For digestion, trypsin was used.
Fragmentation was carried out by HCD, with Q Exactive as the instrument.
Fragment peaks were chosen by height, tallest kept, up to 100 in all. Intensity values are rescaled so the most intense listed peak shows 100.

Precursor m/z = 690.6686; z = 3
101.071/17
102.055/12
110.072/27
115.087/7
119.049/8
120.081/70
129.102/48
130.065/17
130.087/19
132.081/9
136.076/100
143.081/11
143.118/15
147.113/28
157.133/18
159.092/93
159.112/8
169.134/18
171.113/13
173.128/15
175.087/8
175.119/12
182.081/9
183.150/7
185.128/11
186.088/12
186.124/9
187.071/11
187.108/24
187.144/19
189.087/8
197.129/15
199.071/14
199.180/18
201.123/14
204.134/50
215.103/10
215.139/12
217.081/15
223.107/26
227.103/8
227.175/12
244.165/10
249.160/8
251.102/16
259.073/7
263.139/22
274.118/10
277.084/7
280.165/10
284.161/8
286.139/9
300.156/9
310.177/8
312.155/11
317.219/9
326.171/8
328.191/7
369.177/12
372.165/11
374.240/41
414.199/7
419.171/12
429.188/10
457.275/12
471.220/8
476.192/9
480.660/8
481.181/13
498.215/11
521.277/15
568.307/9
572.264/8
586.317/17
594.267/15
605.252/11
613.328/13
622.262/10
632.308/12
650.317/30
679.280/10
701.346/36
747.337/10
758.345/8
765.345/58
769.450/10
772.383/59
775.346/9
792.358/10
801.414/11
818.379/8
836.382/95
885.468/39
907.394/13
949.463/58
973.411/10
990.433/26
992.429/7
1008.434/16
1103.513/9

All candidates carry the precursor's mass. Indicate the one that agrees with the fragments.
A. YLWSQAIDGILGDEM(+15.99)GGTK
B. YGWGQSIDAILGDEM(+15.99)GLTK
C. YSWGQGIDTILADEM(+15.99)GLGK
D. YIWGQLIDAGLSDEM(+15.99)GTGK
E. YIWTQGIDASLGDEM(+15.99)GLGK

Answer: C, YSWGQGIDTILADEM(+15.99)GLGK. Matched ions (b and y): 1 for A, 4 for B, 15 for C, 2 for D and 8 for E.

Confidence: high
Identified fragments:
y1+ 147.113
y2+ 204.134
y3+ 317.219
y3++ 159.112
y4+ 374.240
y5+ 521.277
y6+ 650.317
y7+ 765.345
y8+ 836.382
y9+ 949.463
b2+ 251.102
b5+ 622.262
b6+ 679.280
b8+ 907.394
b9+ 1008.434
y1-H2O+ 129.102
y1-NH3+ 130.087
y2-H2O+ 186.124
y2-NH3+ 187.108
y5-CH4SO+ 457.275
y6-CH4SO+ 586.317
y6-H2O+ 632.308
y7-CH4SO+ 701.346
y7-H2O+ 747.337
y8-CH4SO+ 772.383
y8-H2O+ 818.379
y9-CH4SO+ 885.468
b3-H2O+ 419.171
b4-H2O+ 476.192
b7-NH3+ 775.346
b9-H2O+ 990.433
b10-H2O+ 1103.513
a2+ 223.107
a5+ 594.267
GI-CO internal 143.118
LA-CO internal 157.133
GI internal 171.113
LA internal 185.128
GQ internal 186.088
AD internal 187.071
TI-CO internal 187.144
DT-CO internal 189.087
TI-H2O internal 197.129
DT-H2O internal 199.071
IL-CO internal 199.180
TI internal 215.139
DT internal 217.081
IL internal 227.175
EM(+15.99)-H2O internal 259.073
SW internal 274.118
EM(+15.99) internal 277.084
GID internal 286.139
LAD internal 300.156
WGQ internal 372.165
QGID internal 414.199
WGQG internal 429.188
Q immonium 101.071
E immonium 102.055
Y immonium 136.076
W immonium 159.092